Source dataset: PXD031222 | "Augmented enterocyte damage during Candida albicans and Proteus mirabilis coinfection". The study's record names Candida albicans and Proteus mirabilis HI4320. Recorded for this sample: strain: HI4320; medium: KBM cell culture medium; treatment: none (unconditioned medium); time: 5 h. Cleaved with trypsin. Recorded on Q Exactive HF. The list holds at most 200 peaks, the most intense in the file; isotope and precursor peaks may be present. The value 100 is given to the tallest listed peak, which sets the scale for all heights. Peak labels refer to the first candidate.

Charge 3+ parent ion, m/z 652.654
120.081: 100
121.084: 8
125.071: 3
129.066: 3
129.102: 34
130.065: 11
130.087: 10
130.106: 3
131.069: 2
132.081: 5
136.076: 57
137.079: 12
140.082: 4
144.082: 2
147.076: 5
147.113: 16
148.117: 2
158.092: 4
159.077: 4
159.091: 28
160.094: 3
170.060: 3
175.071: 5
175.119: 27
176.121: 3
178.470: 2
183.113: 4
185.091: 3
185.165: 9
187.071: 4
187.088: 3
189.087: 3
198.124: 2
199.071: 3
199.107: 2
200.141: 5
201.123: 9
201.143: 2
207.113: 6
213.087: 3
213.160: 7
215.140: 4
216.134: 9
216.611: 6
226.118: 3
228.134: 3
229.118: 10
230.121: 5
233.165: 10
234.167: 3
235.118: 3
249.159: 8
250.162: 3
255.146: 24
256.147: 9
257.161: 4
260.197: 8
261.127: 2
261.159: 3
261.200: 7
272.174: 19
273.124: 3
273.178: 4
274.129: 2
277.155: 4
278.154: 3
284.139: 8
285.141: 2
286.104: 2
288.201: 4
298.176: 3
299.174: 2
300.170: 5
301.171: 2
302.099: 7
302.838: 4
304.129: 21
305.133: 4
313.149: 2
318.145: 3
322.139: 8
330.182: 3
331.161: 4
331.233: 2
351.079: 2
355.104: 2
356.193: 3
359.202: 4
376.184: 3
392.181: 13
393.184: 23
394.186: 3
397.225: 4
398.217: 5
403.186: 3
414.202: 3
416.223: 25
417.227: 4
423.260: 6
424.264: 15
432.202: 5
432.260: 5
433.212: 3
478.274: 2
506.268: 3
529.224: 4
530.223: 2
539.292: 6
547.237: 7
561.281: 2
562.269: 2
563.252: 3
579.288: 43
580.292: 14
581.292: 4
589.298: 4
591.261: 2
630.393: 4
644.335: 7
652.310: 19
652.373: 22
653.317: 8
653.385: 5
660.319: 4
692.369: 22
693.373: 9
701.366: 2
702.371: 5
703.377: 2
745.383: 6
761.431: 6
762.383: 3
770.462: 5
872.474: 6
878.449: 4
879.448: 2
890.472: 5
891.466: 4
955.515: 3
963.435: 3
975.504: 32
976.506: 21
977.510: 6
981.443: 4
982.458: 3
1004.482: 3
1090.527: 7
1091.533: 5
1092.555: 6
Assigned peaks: 120.08: Imm-F, 121.08: Imm-F iso1, 136.08: Imm-Y, 137.08: Imm-Y iso1, 147.08: a_2, 158.09: y_1-NH3, 159.09: Imm-W, 160.09: Imm-W iso1, 175.07: b_2, 175.12: y_1, 176.12: y_1 iso1, 185.09: internal-SP, 189.09: internal-TS, 198.12: internal-SK-H2O, 201.12: internal-ID-CO, 213.09: internal-DP, 216.13: internal-SK, 229.12: internal-ID, 233.17: internal-FI-CO, 234.17: internal-FI-CO iso1, 249.16: internal-LY-CO, 250.16: internal-LY-CO iso1, 255.15: y_2-NH3, 256.15: y_2-NH3 iso1, 261.16: internal-FI, 272.17: y_2, 273.18: y_2 iso1, 277.16: internal-LY, 284.14: internal-PW, 285.14: internal-PW iso1, 300.17: internal-WL, 301.17: internal-WL iso1, 304.13: b_3-H2O, 305.13: b_3-H2O iso1, 313.15: internal-SKD-H2O, 322.14: b_3, 331.16: internal-SKD, 359.20: y_3, 376.18: internal-FID, 398.22: y_4-H2O, 416.22: y_4, 417.23: y_4 iso1, 561.28: y_5-H2O, 562.27: y_5-NH3, 579.29: y_5, 580.29: y_5 iso1, 581.29: y_5 iso2, 644.34: y_11-H2O^2+, 692.37: y_6, 693.37: y_6 iso1, 878.45: y_7, 879.45: y_7 iso1, 963.44: b_9-H2O, 975.50: y_8, 976.51: y_8 iso1, 977.51: y_8 iso2, 981.44: b_9, 1090.53: y_9, 1091.53: y_9 iso1
Match: SSFIDTSKDPWLYGSPR
Confidence: very strong, 99%
Lower-ranked matches: -
Modifications: none | Chemical formula: C89H130N22O28 | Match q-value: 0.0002 | Source protein: Efflux pump membrane transporter (acrB, B4EU69) | Organism: Proteus mirabilis | Observed mass: 1954.940 Da | Peptide ends: one end was not made by the enzyme | Stretches of unproven order: I4-K8